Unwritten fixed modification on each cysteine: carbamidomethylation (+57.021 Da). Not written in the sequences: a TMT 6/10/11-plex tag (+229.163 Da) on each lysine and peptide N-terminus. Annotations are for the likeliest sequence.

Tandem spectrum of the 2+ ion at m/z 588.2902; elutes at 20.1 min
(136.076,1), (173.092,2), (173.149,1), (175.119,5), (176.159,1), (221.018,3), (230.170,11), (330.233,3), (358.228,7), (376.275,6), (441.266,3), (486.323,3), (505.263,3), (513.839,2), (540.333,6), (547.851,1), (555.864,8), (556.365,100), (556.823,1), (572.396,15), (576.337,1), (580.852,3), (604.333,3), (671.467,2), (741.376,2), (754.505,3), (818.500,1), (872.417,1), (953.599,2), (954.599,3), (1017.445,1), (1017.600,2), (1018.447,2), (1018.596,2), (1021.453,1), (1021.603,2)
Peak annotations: 175.119 [y1 +R], 741.376 [b4], 872.417 [b5 +M], 136.076 [immonium Y], 230.170 [intact tag]
Top candidate: YANYMER
Match confidence: 0.90
Elemental formula: C49[13C]4H79N12[15N]O15S
Calculated mass: 1174.5644 Da
Error: +1.2 ppm
Protein match: Tetratricopeptide repeat protein (DQK91_15020, A0A6P1ZE75)
Observed mass: 1174.566 Da
Order not fixed by the main ion series: Y1-Y4

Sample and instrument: The sample was sourced from Oceanidesulfovibrio marinus. Conditions of this sample: run type: fraction series; strain: CS1; material: cells. Digestion enzyme: trypsin. Spectra were acquired by HCD fragmentation; the instrument was Q Exactive Plus.